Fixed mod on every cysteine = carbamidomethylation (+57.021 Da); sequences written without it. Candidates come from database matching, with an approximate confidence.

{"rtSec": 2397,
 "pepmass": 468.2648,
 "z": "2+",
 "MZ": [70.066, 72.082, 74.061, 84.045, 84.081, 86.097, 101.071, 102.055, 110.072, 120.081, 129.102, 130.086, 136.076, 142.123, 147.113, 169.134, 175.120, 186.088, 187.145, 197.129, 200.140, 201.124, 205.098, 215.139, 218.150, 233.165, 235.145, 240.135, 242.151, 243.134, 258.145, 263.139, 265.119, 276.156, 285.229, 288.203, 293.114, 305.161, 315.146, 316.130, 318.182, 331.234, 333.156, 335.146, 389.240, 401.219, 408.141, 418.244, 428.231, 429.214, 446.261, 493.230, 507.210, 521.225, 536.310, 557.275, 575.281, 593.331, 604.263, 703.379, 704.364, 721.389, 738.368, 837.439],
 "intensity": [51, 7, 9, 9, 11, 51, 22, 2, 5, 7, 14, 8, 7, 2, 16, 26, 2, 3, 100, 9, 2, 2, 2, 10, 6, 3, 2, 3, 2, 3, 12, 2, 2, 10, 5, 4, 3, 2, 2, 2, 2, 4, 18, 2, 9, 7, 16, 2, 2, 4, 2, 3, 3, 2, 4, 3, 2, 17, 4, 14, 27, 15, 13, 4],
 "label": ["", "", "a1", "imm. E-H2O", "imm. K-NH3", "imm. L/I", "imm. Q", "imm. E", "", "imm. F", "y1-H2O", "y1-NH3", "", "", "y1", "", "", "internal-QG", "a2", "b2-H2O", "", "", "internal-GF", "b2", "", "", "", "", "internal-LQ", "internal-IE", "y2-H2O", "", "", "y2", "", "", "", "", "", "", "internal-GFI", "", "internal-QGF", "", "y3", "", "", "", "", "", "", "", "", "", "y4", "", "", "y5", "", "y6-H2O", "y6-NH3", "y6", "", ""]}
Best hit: TLQGFIEK
Probability: 99%
Error: +2.8 ppm; Intensity explained: 66%; Bonds covered: 6 of 7; Residues the ladder does not order: T1-L2

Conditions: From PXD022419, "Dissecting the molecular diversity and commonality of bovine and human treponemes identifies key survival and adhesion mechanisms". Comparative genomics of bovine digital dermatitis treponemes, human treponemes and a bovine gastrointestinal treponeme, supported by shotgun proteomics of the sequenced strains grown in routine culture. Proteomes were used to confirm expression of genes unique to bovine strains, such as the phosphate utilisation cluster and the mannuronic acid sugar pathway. Recorded for this sample: organism: Treponema phagedenis; material: cell pellet. Proteolytic enzyme: trypsin. Data acquired on Q Exactive.